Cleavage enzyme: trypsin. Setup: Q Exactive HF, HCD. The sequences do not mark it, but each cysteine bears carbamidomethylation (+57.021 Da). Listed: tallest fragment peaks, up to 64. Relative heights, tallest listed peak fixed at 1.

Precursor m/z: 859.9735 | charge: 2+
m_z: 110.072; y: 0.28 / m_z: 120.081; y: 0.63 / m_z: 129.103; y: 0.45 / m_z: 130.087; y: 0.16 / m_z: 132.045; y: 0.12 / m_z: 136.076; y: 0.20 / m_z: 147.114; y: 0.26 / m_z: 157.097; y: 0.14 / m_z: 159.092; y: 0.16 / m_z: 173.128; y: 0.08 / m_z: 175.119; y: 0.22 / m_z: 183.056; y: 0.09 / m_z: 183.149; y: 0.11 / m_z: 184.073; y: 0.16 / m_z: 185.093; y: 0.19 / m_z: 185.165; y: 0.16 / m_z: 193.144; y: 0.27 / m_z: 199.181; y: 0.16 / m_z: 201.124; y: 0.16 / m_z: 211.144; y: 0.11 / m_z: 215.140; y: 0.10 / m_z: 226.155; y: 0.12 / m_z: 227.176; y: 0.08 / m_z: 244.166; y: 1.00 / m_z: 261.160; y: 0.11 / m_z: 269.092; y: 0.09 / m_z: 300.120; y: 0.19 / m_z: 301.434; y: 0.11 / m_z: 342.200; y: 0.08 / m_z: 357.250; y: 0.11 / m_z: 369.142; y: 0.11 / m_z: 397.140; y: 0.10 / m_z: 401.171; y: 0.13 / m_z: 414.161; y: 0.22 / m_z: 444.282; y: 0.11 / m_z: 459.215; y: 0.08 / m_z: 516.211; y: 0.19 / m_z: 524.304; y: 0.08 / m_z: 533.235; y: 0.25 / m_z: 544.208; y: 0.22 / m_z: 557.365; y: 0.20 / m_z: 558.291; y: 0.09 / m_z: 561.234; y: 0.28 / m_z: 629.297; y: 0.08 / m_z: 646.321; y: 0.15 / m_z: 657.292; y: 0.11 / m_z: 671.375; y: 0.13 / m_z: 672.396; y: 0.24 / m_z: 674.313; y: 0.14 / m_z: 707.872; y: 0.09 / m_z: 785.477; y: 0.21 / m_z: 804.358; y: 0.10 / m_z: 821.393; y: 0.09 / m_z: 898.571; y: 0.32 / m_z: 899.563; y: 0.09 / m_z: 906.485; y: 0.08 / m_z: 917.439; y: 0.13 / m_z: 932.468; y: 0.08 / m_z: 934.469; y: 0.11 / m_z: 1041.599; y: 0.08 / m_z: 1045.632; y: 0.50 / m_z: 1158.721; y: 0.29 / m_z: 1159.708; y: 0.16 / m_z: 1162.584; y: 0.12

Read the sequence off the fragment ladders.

For the precursor at m/z 859.9735 in charge state 2+, the neutral mass is 1717.932 Da.

y series (read from the C-terminus; start 19.018, water plus a proton):
y1 147.114: +128.096 = K
y2 244.166: +97.052 = P
y3 357.250: +113.084 = L/I
y4 444.282: +87.032 = S
y5 557.365: +113.083 = L/I
y6 672.396: +115.031 = D
y7 785.477: +113.081 = L/I
y8 898.571: +113.094 = L/I
y9 1045.632: +147.061 = F
y10 1158.721: +113.089 = L/I
The gap from the last y ion to the whole peptide (MH+) is 560.22, which corresponds to a gap that this step does not resolve

From the N-terminus, the b series, with one proton (1.007) as its origin:
b2 185.093: +184.086 = a mass that would fit P + S
b3 300.120: +115.027 = D
b4 414.161: +114.041 = N
b5 561.234: +147.073 = F
b6 674.313: +113.079 = L/I
b7 821.393: +147.080 = F
b8 934.469: +113.076 = L/I
b10 1162.584: +228.115 = a mass that would fit D + L/I, or E + V

Sequence with mass gaps: [184.086 Da]DNFLFLLDLSLPK. Mass does not tell L from I, so L stands for either.

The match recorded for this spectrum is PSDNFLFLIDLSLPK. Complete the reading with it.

PS weighs 184.085, for the gap of 184.086.
Its calculated mass is 1717.929 Da, and the precursor gives 1717.932.

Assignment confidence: 99%
Peak labels: 120.08: Imm-F; 129.10: y1-18; 130.09: y1-17; 147.11: y1; 157.10: a2; 173.13: int. LS-28; 183.15: int. LP-28; 185.09: b2; 199.18: int. LI-28; 201.12: int. LS; 211.14: int. LP; 226.16: y2-18; 227.18: int. LI; 244.17: y2; 261.16: int. FL; 300.12: b3; 357.25: y3; 397.14: b4-17; 414.16: b4; 444.28: y4; 533.24: a5; 544.21: b5-17; 557.37: y5; 561.23: b5; 646.32: a6; 657.29: b6-17; 672.40: y6; 674.31: b6; 785.48: y7; 804.36: b7-17; 821.39: b7; 898.57: y8; 917.44: b8-17; 934.47: b8; 1045.63: y9; 1158.72: y10; 1162.58: b10